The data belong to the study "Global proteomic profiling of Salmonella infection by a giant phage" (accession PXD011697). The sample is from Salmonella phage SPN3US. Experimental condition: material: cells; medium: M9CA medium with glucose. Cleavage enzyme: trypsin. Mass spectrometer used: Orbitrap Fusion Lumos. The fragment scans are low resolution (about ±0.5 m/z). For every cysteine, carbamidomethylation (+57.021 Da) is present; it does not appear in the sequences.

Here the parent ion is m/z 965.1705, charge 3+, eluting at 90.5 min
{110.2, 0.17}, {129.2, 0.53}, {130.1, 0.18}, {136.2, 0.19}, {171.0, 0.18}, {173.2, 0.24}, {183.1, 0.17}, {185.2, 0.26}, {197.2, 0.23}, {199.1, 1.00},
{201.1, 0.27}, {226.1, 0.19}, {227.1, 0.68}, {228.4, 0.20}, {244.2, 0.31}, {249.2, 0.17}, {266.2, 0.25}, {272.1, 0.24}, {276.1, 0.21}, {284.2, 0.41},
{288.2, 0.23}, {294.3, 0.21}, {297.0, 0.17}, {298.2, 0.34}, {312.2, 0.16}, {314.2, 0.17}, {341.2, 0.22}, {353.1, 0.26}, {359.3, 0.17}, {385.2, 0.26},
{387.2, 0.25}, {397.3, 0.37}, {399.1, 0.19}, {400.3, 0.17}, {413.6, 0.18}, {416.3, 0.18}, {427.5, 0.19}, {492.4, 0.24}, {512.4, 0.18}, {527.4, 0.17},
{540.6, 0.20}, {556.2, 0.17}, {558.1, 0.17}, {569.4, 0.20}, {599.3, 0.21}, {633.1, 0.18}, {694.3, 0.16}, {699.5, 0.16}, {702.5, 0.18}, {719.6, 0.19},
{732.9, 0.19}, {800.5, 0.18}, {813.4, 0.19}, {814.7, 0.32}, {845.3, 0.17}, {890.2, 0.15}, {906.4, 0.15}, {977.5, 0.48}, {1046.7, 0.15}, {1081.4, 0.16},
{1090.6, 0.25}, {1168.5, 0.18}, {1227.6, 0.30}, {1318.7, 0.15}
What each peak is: 284.2 y2; 397.3 y3; 512.4 y4; 599.3 y5; 814.7 y7; 977.5 y8; 1090.6 y9; 1318.7 y11; 227.1 b2; 298.2 b3; 702.5 b7; 129.2 y1-H2O; 266.2 y2-H2O; 199.1 a2 or y3^2; 110.2 imm. H; 136.2 imm. Y
Putative IDs: {"LLAEAGFTADKPLTFDLLYNTSDLHK": "99%"}
Chemical formula: C133H205N31O41
Calculated monoisotopic mass: 2892.4909 Da
Cleavages seen: 11 of 25
Stretches of unproven order: E4-F7, T8-F15, D16-L17, N20-T21, H25-K26